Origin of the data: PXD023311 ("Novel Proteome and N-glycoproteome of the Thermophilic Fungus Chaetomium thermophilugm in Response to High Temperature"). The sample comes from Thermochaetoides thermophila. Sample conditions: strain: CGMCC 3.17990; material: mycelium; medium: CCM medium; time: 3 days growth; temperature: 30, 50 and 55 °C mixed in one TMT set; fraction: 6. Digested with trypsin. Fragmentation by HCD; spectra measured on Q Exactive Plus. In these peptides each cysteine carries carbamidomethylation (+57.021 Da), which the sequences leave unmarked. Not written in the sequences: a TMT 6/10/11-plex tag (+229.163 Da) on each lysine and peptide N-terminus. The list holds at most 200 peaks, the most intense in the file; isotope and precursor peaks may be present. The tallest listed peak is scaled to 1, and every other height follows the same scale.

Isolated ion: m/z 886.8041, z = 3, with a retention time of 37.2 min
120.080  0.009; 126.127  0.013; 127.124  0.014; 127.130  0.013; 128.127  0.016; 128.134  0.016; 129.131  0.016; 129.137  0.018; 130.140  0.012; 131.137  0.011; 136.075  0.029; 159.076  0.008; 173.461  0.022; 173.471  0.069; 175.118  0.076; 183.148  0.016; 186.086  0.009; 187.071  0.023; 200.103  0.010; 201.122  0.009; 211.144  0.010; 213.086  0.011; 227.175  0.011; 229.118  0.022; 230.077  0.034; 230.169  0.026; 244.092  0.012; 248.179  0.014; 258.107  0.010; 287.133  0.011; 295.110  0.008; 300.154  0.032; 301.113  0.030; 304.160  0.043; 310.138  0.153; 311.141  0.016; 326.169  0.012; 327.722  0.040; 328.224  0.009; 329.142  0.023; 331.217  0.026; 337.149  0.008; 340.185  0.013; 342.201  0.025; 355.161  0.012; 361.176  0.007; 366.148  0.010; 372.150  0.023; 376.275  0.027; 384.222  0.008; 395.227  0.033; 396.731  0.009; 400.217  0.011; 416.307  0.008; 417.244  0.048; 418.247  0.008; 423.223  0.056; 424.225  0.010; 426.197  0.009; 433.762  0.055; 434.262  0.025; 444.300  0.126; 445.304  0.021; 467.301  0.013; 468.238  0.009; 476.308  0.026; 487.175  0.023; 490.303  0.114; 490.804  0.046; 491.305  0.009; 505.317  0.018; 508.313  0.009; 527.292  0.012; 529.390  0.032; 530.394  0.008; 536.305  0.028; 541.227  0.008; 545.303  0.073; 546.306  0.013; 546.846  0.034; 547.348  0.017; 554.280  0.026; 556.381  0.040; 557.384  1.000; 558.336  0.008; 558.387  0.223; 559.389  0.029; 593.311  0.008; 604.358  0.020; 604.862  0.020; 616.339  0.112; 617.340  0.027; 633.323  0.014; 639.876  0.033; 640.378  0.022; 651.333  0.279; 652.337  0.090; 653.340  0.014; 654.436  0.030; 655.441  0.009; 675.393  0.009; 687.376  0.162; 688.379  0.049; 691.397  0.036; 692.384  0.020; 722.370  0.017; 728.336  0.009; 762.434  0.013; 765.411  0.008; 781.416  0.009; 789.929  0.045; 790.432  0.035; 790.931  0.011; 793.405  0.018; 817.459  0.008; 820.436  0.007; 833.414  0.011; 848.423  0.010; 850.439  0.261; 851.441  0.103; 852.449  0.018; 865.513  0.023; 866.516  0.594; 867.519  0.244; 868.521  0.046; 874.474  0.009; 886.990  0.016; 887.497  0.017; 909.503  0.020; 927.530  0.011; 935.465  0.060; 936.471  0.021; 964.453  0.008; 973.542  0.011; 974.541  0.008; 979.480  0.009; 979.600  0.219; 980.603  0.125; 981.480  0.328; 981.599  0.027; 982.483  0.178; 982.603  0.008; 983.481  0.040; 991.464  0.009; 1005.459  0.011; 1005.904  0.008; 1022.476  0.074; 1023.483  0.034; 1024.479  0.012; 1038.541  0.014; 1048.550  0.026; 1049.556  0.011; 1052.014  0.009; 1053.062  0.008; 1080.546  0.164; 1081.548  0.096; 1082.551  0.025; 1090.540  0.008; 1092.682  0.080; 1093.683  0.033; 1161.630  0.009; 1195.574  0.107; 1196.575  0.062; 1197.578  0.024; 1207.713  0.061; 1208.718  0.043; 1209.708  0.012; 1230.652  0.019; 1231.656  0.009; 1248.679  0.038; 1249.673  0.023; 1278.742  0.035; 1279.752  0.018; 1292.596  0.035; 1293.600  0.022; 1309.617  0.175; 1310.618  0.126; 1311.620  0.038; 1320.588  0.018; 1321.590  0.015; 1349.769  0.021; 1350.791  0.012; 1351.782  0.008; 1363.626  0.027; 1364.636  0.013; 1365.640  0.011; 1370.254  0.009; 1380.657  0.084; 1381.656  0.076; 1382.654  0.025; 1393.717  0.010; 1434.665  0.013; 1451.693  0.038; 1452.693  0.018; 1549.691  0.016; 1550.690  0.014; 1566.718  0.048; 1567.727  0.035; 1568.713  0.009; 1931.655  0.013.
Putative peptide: TLLPPDILDAANDVMYAAQLER
Certainty: firm, 99%
PTMs: only the fixed ones
Formula: C115[13C]4H193N28[15N]O37S
Bond coverage: 20 of 21
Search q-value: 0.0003
Protein match: N(6)-L-threonylcarbamoyladenine synthase (CTHT_0059790, G0SEV0)
Protein positions: 225-246
Order taken from the database: P5-D6
Matched peaks: reporter (126.127), reporter (127.124), reporter (127.130), reporter (128.127), reporter (128.134), reporter (129.131), reporter (129.137), reporter (130.140), reporter (131.137), Imm-Y (136.075), int. DA-CO (159.076), y_1 (175.118), int. LP-CO (183.148), int. AN (186.086), int. DA (187.071), int. AQ (200.103), int. DI-CO (201.122), int. LP (211.144), int. PD (213.086), int. LL (227.175), int. DI (229.118), int. ND (230.077), cleaved tag (230.169), int. DAA (258.107), y_2-NH3 (287.133), int. MY (295.110), int. LDA (300.154), int. AND (301.113), y_2 (304.160), int. PPD (310.138), int. PPD isotope (311.141), int. PDI (326.169), int. NDV (329.142), b_1 (331.217), int. DIL (342.201), int. MYA (366.148), int. DAAN (372.150), int. AAQL (384.222), y_3-NH3 (400.217), a_2 (416.307), y_3 (417.244), y_3 isotope (418.247), int. LPPD (423.223), int. LPPD isotope (424.225), b_2 (444.300), b_2 isotope (445.304), y_4-H2O (527.292), a_3 (529.390), a_3 isotope (530.394), int. PPDIL (536.305), y_4 (545.303), y_4 isotope (546.306), int. PDILD (554.280), b_3 (557.384), b_3 isotope (558.387), b_3 2nd isotope (559.389), y_5 (616.339), y_5 isotope (617.340), int. PPDILD (651.333), int. PPDILD isotope (652.337), int. PPDILD 2nd isotope (653.340), b_4 (654.436), b_4 isotope (655.441), y_6 (687.376), y_6 isotope (688.379), y_7-NH3 (833.414), y_7 (850.439), y_7 isotope (851.441), y_7 2nd isotope (852.449), b_6 (866.516), b_6 isotope (867.519), b_6 2nd isotope (868.521), y_8-NH3 (964.453), b_7 (979.600), b_7 isotope (980.603), y_8 (981.480), b_7 2nd isotope (981.599), y_8 isotope (982.483), b_7 3rd isotope (982.603), y_8 2nd isotope (983.481), y_9 (1080.546), y_9 isotope (1081.548), y_9 2nd isotope (1082.551), b_8 (1092.682), b_8 isotope (1093.683), y_10 (1195.574), y_10 isotope (1196.575), y_10 2nd isotope (1197.578), b_9 (1207.713), b_9 isotope (1208.718), b_10 (1278.742), b_10 isotope (1279.752), y_11-NH3 (1292.596), y_11-NH3 isotope (1293.600), y_11 (1309.617), y_11 isotope (1310.618), y_11 2nd isotope (1311.620), y_12-NH3 (1363.626), y_12-NH3 isotope (1364.636), y_12-NH3 2nd isotope (1365.640), y_12 (1380.657), y_12 isotope (1381.656), y_12 2nd isotope (1382.654), y_13-NH3 (1434.665), y_13 (1451.693), y_13 isotope (1452.693), y_14-NH3 (1549.691), y_14-NH3 isotope (1550.690), y_14 (1566.718), y_14 isotope (1567.727)